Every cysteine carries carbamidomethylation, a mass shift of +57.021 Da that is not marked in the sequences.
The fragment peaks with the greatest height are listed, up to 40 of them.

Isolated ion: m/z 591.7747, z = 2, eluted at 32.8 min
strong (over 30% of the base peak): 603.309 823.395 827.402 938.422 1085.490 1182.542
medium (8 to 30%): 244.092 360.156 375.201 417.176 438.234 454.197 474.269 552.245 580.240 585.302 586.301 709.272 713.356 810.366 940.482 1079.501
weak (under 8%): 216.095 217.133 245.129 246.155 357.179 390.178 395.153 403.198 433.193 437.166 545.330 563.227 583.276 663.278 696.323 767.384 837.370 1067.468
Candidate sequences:
#1 PFDGYEVEAR (0.99)
Formula: C53H75N13O18
Calculated monoisotopic mass: 1181.5353 Da
Mass error: -0.4 ppm
Bond coverage: 8 of 9
Protein: PDZ domain family protein (CCNA_00150, A0A0H3C2W3)
Protein positions: 4-13
Organism: Caulobacter vibrioides
Precursor neutral mass: 1181.535 Da
Cleavage: one end was not made by the enzyme
Interpreted peaks: 217.13 -> a2, 245.13 -> b2, 246.16 -> y2, 360.16 -> b3, 375.20 -> y3, 403.20 -> y7-H2O 2+, 417.18 -> b4, 474.27 -> y4, 552.25 -> a5, 580.24 -> b5, 585.30 -> y5-H2O, 603.31 -> y5, 823.40 -> y7, 938.42 -> y8, 1067.47 -> y9-H2O, 1085.49 -> y9, 1182.54 -> parent

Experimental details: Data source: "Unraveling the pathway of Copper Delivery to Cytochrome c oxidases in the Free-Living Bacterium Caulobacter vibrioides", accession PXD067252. Derived from Caulobacter vibrioides NA1000. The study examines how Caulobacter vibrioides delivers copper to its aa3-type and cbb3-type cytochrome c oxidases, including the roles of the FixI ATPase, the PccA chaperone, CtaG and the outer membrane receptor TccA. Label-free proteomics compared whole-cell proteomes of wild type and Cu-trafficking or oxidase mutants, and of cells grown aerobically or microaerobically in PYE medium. Enzyme: trypsin. The mass spectrometer used for acquisition was timsTOF Pro.